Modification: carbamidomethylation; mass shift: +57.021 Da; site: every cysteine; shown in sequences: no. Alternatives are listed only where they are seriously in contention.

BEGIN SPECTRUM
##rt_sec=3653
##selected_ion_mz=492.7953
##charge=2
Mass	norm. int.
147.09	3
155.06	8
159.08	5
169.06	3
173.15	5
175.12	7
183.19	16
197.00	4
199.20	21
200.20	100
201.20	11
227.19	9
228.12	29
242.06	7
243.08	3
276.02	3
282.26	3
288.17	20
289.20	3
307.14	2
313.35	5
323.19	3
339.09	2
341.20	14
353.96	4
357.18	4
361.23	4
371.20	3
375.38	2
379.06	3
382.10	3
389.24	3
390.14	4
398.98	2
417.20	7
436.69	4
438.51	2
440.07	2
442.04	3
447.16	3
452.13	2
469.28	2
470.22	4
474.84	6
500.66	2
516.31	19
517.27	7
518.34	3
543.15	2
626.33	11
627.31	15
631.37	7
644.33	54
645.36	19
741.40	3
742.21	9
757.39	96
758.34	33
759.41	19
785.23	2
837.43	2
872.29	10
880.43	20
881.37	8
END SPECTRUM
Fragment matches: y1 +R (175.12), y2 +I (288.17), y3 +E (417.20), y4 +V (516.31), y5 +Q (644.33), y6 +I (757.39), b2 +NL (228.12), b3 +I (341.20), b4 +Q (469.28), y5-H2O (626.33), y5-NH3 (627.31), b3-H2O (323.19), b4-NH3 (452.13), a2 (200.20), y4 13C (517.27), y5 13C (645.36), y6 13C (758.34)
Candidates: {"NLIQVEIR": "99%"}
Monoisotopic mass: 983.5764 Da
Mass error: -0.3 ppm
Cleavages seen: 6 of 7
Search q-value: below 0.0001
Source protein: Peptidase, U32 family (HMPREF0389_00504, D6GSE6)
Precursor neutral mass: 983.576 Da

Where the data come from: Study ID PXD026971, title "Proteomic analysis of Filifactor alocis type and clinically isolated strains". Taxonomy: Filifactor alocis. Cleaved with trypsin. Fragmentation: HCD; instrument: Orbitrap Fusion. Fragment masses are of low resolution, good to about 0.5 m/z.